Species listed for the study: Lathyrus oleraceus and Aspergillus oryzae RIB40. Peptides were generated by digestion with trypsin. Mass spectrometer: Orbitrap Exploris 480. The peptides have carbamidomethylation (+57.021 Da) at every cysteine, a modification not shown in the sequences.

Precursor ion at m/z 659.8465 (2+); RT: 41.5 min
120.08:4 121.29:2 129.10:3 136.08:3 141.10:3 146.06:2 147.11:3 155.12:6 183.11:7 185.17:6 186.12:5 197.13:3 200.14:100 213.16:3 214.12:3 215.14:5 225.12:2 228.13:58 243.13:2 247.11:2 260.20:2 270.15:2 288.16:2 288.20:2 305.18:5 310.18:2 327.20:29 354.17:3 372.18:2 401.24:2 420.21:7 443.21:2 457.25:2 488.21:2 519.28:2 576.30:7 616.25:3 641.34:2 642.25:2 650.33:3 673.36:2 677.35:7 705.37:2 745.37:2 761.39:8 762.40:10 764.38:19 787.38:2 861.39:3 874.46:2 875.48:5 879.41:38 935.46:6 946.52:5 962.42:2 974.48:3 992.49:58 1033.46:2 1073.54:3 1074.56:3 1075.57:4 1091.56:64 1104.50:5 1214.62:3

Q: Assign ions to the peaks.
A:
* 129.10 = y1-18
* 147.11 = y1
* 185.17 = internal IV-28
* 200.14 = a2
* 213.16 = internal IV
* 228.13 = b2
* 288.16 = y3-17
* 305.18 = y3
* 310.18 = b3-17
* 327.20 = b3
* 420.21 = y4
* 519.28 = y5
* 576.30 = y6
* 677.35 = y7
* 764.38 = y8
* 861.39 = y9-18
* 879.41 = y9
* 974.48 = y10-18
* 992.49 = y10
* 1073.54 = y11-18
* 1091.56 = y11

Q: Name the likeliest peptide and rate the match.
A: NIVLDSTGVDSAK
Confidence in the match: 0.99
Further peaks fit a co-eluting peptide: EIEALGSNSGALR, 2+, precursor 658.84. Ions: b2 243.13, y2 288.20, b3 372.18, b4 443.21, y8 761.39, y11 1074.56